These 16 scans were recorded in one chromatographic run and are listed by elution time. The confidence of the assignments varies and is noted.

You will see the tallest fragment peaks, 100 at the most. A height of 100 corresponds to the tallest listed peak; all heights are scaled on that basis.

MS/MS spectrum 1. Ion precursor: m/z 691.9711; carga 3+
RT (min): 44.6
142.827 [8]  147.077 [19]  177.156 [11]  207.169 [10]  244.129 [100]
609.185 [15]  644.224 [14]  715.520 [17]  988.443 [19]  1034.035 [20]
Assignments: 147.077 y1, 244.129 y2, 988.443 b11
Call: TSSGNAPANTSPAQDGSSAEPQ
Probability: 0.60
Not ruled out: none found

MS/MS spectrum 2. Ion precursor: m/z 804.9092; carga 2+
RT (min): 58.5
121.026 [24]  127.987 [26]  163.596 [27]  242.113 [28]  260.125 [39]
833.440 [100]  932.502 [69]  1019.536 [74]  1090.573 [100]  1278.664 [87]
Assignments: 242.113 b3-H2O, 260.125 b3, 833.440 y8, 932.502 y9, 1019.536 y10, 1090.573 y11, 1278.664 y13
Call: TSAATSASVTLSDAQAK
Probability: 0.90
Not ruled out: none found
Calculated mass: 1607.8002 Da; Intensity explained: 86%; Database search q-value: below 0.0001

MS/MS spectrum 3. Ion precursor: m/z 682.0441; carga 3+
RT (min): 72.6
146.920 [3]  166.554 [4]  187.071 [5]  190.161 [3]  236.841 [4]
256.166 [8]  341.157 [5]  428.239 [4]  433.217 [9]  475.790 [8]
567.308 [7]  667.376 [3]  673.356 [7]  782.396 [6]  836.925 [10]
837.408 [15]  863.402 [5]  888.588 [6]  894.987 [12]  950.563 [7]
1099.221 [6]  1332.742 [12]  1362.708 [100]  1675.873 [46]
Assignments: 256.166 b3, 567.308 y10++, 894.987 y16++, 1332.742 y12, 1675.873 y15
Call: AAIILDDKAPASTPSVYRR
Probability: 0.60
Not ruled out: none found

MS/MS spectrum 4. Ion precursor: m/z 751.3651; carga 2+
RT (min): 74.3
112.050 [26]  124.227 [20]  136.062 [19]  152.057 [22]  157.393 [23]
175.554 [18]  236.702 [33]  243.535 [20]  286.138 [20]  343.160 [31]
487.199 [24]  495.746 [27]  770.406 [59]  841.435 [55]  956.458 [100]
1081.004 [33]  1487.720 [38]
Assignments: 286.138 b3, 770.406 y8, 841.435 y9, 956.458 y10
Call: GVEM(ox)LDAPVSGGEPK
Probability: 0.90
Not ruled out: none found
Calculated mass: 1500.7130 Da; Intensity explained: 41%; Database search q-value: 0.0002

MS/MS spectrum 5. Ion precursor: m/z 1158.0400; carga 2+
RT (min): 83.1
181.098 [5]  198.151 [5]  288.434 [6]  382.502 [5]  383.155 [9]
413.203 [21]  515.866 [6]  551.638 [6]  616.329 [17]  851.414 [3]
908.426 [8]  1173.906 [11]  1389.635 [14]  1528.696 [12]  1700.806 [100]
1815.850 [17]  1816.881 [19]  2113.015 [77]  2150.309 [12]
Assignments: 383.155 b4-H2O, 413.203 DPTV internal, 616.329 y5, 908.426 y17++, 1389.635 y13, 1700.806 y16, 1815.850 y17, 2113.015 y20
Call: SDPTVDPLTGAELGC(cam)GEPKEDK
Probability: 0.60
Not ruled out: none found

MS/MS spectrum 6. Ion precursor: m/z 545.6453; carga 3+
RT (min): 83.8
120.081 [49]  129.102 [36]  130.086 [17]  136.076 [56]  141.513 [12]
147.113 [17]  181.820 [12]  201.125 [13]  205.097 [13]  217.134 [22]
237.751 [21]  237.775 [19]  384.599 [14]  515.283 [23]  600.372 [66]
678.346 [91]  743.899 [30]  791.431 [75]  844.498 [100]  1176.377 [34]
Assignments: 120.081 imm. F, 129.102 y1-H2O, 130.086 y1-NH3, 136.076 imm. Y, 147.113 y1, 201.125 SI internal, 515.283 b5, 600.372 y5, 678.346 b6, 791.431 b7, 844.498 y7
Call: KGSIEYIPFPDKLK
Probability: 0.90
Not ruled out: none found
Calculated mass: 1633.9079 Da; Intensity explained: 75%; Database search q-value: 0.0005

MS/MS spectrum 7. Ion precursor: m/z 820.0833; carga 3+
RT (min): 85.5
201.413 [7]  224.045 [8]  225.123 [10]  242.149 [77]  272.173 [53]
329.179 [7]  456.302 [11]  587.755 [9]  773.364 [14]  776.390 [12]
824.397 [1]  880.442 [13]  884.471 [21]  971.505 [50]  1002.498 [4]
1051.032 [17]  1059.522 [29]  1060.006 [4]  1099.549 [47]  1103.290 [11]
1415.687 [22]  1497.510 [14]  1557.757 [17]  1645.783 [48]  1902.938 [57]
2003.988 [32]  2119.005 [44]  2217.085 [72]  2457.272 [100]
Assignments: 225.123 b2-NH3, 242.149 b2, 272.173 y2, 884.471 y8, 971.505 y9, 1002.498 y19++, 1059.522 y20++, 1099.549 y10, 1415.687 y13, 1557.757 b15-NH3, 1645.783 y15, 1902.938 y18, 2003.988 y19, 2217.085 y21
Call: LQVNTGSLTESTQQSGFSHAIPR
Probability: 0.90
Not ruled out: none found
Calculated mass: 2457.2248 Da; Intensity explained: 66%; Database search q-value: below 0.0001

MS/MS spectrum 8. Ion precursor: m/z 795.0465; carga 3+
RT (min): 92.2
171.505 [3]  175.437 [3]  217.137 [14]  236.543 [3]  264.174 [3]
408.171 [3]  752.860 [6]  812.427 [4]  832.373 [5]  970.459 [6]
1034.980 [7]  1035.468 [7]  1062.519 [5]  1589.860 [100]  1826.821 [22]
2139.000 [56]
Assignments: 217.137 a2, 832.373 y13++, 970.459 y15++, 1826.821 y14, 2139.000 y18
Call: MIAGALYC(cam)PTDETLC(cam)QDRLR
Probability: 0.60
Not ruled out: none found

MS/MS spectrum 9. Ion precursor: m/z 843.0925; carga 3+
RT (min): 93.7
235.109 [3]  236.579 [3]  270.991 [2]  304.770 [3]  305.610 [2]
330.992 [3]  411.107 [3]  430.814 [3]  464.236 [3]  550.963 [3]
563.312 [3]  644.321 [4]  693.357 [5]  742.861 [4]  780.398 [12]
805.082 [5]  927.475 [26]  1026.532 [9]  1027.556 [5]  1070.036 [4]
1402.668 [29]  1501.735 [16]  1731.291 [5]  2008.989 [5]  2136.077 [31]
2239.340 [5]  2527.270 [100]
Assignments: 235.109 a2, 464.236 y7++, 563.312 y9++, 644.321 b11++, 693.357 y5, 742.861 b13-NH3++, 780.398 y6, 927.475 y7, 1026.532 y8, 1402.668 b12, 1501.735 b13, 2527.270 parent
Call: DFKPTRELNADDVVFSFDRQK
Probability: 0.90
Not ruled out: none found
Calculated mass: 2526.2503 Da; Intensity explained: 72%; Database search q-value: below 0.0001

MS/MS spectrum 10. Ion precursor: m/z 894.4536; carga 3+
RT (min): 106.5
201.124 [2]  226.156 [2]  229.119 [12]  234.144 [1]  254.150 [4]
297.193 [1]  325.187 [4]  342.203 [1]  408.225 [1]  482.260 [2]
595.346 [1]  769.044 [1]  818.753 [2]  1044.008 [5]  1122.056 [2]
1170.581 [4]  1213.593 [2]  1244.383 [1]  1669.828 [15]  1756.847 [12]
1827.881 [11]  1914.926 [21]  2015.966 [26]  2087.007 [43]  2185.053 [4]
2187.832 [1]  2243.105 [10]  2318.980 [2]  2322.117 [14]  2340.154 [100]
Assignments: 201.124 a2, 229.119 b2, 234.144 y2, 254.150 PGV internal, 325.187 PGVA internal, 342.203 b3, 595.346 b6, 1044.008 y20++, 1122.056 y22++, 1170.581 y23++, 1669.828 y15, 1756.847 y16, 1827.881 y17, 1914.926 y18, 2015.966 y19, 2087.007 y20, 2243.105 y22, 2322.117 y23-H2O, 2340.154 y23
Call: VEIPGVATSASPSAEVGRFFETQSSK
Probability: 0.90
Not ruled out: none found
Calculated mass: 2680.3344 Da; Intensity explained: 93%; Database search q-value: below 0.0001

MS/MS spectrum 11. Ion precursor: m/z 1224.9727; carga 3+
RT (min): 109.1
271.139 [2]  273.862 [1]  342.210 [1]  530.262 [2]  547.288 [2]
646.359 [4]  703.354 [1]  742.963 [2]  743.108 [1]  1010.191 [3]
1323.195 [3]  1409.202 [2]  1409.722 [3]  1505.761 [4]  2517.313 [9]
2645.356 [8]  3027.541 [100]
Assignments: 271.139 VGN internal, 530.262 b5-NH3, 547.288 b5, 646.359 b6, 1323.195 y25++, 1409.202 y27++, 1505.761 y29-NH3++, 2517.313 y23, 2645.356 y25, 3027.541 y29
Call: IYVGNVPIGDGAPIAVQSMTNTRTTDVEATVNQIK
Probability: 0.60
Not ruled out: none found

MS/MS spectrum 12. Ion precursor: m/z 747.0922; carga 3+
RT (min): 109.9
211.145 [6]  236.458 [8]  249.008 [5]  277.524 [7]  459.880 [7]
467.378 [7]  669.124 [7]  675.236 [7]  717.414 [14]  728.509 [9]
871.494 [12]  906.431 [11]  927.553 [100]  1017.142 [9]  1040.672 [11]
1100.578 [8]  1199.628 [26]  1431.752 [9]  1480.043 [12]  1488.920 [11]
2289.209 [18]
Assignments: 211.145 b2-NH3, 717.414 y6, 927.553 y8, 1199.628 b11, 1431.752 y12
Call: VKVGDPVIEFDLPLLEEKAK
Probability: 0.60
Not ruled out: none found

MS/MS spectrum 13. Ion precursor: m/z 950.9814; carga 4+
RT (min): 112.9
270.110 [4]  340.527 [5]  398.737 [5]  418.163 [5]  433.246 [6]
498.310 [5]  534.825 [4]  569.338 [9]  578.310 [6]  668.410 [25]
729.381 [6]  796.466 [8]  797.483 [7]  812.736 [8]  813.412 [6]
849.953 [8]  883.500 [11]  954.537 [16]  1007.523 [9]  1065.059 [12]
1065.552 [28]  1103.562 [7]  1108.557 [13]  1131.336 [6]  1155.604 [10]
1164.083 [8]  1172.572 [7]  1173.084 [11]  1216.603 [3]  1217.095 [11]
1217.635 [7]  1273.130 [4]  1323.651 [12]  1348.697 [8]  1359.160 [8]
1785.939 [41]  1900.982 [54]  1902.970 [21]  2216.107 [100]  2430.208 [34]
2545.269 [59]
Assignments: 398.737 b7++, 433.246 b8-H2O++, 498.310 b4, 569.338 b5, 578.310 b11++, 668.410 b6, 729.381 b14++, 796.466 b7, 849.953 y14++, 883.500 b8, 954.537 b9, 1007.523 y17++, 1065.059 y18++, 1065.552 y18++ M+1, 1108.557 b21++, 1155.604 b11, 1164.083 y20-NH3++, 1172.572 b22++, 1273.130 y22++, 1323.651 y23++, 1785.939 y15, 1900.982 y16, 2216.107 b21, 2545.269 y22
Call: VRELAVQSANSTNSQSDLDSIQAEITQRLNEIDR
Probability: 0.90
Not ruled out: none found
Calculated mass: 3799.8937 Da; Intensity explained: 75%; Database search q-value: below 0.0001

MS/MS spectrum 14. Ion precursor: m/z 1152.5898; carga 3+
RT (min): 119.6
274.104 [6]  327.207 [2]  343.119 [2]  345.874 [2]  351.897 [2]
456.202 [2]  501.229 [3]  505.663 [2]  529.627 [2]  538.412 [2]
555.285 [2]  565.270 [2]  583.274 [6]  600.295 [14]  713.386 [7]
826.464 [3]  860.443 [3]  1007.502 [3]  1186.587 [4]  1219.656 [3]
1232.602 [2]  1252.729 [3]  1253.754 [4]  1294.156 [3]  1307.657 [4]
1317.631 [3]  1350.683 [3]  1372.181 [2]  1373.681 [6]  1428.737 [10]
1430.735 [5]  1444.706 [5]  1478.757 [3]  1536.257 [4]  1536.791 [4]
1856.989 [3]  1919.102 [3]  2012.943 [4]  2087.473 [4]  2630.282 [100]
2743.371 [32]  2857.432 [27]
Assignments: 274.104 b3, 501.229 b5, 583.274 b6-NH3, 600.295 b6, 713.386 b7, 826.464 b8, 860.443 y8, 1007.502 y18++, 1372.181 y25++, 1428.737 y26++, 1444.706 y13, 2630.282 y24, 2743.371 y25
Call: SGEINVIIPSAVFDGREVQPDQMININGSLDK
Probability: 0.45
Not ruled out: SGELNVIIPSAVFDGREVQPDQMININGSLDK [0.45]
These differ only by I and L, which have the same mass.

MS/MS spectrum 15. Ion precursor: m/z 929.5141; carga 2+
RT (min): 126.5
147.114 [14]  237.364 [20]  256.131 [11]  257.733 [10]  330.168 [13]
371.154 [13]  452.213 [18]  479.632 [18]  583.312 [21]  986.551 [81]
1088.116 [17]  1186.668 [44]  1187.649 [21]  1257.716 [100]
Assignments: 147.114 y1, 330.168 b3, 583.312 b6-H2O, 986.551 y9, 1186.668 y11, 1257.716 y12
Call: LDTATVASLGQALEVLEK
Probability: 0.90
Not ruled out: none found
Calculated mass: 1857.0095 Da; Intensity explained: 68%; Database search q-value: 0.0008

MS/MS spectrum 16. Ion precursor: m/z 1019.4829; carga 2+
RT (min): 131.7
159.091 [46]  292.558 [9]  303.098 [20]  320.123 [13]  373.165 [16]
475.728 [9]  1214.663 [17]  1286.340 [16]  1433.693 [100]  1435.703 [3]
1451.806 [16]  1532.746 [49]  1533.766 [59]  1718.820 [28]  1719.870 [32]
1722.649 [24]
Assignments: 159.091 imm. W, 320.123 y2, 373.165 WW internal, 1433.693 b12, 1532.746 b13, 1718.820 b14
Call: NLEEVRTSELFDVWWD
Probability: 0.60
Not ruled out: none found

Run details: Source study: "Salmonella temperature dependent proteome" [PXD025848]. In terms of species, the sample is from Salmonella enterica subsp. enterica serovar Typhimurium str. 14028S. The study examines how Salmonella Typhimurium adapts its proteome to growth outside the host, combining nutrient-rich (LB) or minimal (PCN) medium with growth temperatures from 8 °C to 37 °C. Whole-cell lysates of wild-type cultures at late-log phase were analysed by label-free quantification, with three biological replicates per condition. Each lower temperature was compared with 37 °C in the same medium. Sample details: strain: 14028s (NCTC 12023); genotype: wild type; material: whole cell lysate; treatment: growth temperature 20 °C; medium: LB medium. Proteolysis was carried out with trypsin. The spectra were recorded on Q Exactive.